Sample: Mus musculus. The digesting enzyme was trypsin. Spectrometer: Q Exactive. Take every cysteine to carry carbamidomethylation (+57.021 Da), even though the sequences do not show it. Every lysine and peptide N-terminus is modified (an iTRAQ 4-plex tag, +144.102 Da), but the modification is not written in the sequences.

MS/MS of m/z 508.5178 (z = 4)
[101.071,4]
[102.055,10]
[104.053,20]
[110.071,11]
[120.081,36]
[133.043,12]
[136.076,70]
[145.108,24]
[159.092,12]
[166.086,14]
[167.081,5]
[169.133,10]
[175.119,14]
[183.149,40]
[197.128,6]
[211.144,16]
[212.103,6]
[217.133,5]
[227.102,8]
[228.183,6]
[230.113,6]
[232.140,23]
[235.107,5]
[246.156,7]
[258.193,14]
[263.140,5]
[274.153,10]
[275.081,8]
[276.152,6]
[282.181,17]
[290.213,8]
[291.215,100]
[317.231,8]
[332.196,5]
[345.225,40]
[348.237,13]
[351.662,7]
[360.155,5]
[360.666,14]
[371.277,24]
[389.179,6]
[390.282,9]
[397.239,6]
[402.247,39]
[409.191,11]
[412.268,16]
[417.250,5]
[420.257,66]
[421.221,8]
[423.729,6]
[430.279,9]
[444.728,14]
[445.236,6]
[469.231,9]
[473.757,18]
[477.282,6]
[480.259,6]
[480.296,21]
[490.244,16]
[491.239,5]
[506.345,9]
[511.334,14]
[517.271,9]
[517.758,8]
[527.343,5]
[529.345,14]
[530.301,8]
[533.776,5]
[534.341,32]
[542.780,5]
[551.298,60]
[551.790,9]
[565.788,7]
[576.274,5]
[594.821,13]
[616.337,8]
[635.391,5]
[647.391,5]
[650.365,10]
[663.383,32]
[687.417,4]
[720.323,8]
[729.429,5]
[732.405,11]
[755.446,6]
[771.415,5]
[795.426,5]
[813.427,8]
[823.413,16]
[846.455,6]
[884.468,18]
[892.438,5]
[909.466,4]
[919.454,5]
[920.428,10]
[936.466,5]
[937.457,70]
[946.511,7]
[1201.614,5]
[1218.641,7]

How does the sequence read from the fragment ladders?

The 4+ precursor ion, m/z 508.5178, has neutral mass 2030.042 Da.

y ladder, read from the C-terminal end, beginning with water plus a proton (19.018):
y1 291.215: +272.197 = K(+144.10)
y2 420.257: +129.042 = E
y3 551.298: +131.041 = M
y4 650.365: +99.067 = V
y5 813.427: +163.062 = Y
y6 884.468: +71.041 = A
Last y ion to whole peptide (MH+): 1146.58 = an open gap

b series | from N-terminus | start H+ (1.007):
b1 258.193: +257.186 = L/I with the terminal +144.10
b2 371.277: +113.084 = L/I
b3 534.341: +163.064 = Y
b4 663.383: +129.042 = E
b5 823.413: +160.030 = C(+57.02)
b6 937.457: +114.044 = N
b? 1218.641: +281.184 = an open gap

Between the cleavages of b 937.457 and y 884.468, by the precursor mass: 210.13 = a gap that may be L/I + P (this step gives no order)

Together the steps give LLYECN[210.13]AYVMEK, with each open stretch written as its mass. Mass does not tell L from I, so L stands for either.

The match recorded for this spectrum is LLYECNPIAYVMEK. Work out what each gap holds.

PI weighs 210.137, for the gap of 210.13.
Its calculated mass is 2030.046 Da, and the precursor gives 2030.042.

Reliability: 99%
Assigned peaks: 102.055: imm(E), 104.053: imm(M), 133.043: imm(C(cam)), 136.076: imm(Y), 145.108: tag ion, 183.149: int PI-CO, 211.144: int PI, 212.103: int NP, 235.107: int AY, 258.193: b_1, 263.140: int YV, 275.081: int CN, 276.152: y_3^2, 282.181: int PIA, 291.215: y_1, 371.277: b_2, 402.247: y_2-H2O, 420.257: y_2, 506.345: a_3, 534.341: b_3, 551.298: y_3, 635.391: a_4, 650.365: y_4, 663.383: b_4, 795.426: y_5-H2O, 813.427: y_5, 823.413: b_5, 884.468: y_6, 909.466: a_6, 919.454: b_6-H2O, 920.428: b_6-NH3, 937.457: b_6, 1201.614: b_9-NH3, 1218.641: b_9